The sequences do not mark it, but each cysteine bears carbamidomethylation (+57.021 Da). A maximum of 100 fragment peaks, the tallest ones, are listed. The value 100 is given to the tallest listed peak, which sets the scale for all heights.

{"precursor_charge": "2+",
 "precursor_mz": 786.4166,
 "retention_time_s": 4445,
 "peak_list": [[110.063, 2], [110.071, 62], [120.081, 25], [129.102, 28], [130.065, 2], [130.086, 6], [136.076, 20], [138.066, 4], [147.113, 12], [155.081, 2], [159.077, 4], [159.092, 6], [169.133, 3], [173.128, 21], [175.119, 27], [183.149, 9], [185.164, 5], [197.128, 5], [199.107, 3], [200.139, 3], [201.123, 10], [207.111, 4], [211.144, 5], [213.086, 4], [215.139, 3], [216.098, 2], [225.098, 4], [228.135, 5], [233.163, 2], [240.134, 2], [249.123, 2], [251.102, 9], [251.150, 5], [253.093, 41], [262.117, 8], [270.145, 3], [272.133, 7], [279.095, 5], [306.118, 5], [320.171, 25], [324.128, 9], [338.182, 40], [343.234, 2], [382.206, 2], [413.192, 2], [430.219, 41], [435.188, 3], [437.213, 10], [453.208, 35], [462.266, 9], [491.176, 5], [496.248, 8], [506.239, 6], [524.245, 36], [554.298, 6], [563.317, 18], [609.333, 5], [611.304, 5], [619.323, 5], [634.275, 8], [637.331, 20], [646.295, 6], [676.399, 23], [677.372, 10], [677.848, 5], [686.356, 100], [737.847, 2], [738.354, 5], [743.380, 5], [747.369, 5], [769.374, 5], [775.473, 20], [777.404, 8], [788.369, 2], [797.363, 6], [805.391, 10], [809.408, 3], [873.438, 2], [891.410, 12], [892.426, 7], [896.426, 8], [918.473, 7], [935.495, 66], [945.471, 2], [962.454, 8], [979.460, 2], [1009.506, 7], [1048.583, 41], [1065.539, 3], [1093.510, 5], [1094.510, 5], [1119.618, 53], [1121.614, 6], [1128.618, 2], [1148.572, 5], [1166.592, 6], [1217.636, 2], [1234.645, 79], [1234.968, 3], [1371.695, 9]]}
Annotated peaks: 110.07 -> imm(H), 173.13 -> a2, 175.12 -> y1, 197.13 -> internal-LT-H2O, 201.12 -> b2, 215.14 -> internal-LT, 225.10 -> internal-HD-CO, 251.15 -> internal-LH, 253.09 -> internal-HD, 320.17 -> b3-H2O, 324.13 -> internal-HDA, 338.18 -> b3, 437.21 -> internal-LHDA, 453.21 -> b4, 462.27 -> y4, 496.25 -> a5, 506.24 -> b5-H2O, 524.25 -> b5, 563.32 -> y5, 609.33 -> a6, 619.32 -> b6-H2O, 637.33 -> b6, 676.40 -> y6, 677.85 -> y12-NH3++, 686.36 -> y12++, 775.47 -> y7, 777.40 -> precursor-H2O++, 797.36 -> b7, 896.43 -> b8, 918.47 -> y8-NH3, 935.50 -> y8, 1009.51 -> b9, 1048.58 -> y9, 1119.62 -> y10, 1234.65 -> y11, 1371.70 -> y12
Leading candidate: SLHDALCVLTSTVR (0.99)
Chemical formula: C66H114N20O22S; Precursor mass error: +3.1 ppm; Matched intensity: 68%; Bonds covered: 10 of 13; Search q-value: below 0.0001; Observed mass: 1570.819 Da; Stretches of unproven order: S1-L2, S11-V13

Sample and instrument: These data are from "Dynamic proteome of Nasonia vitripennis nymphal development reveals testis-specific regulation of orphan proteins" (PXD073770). The sample comes from Nasonia vitripennis. The sample was digested using trypsin. The measurements were made on Q Exactive HF.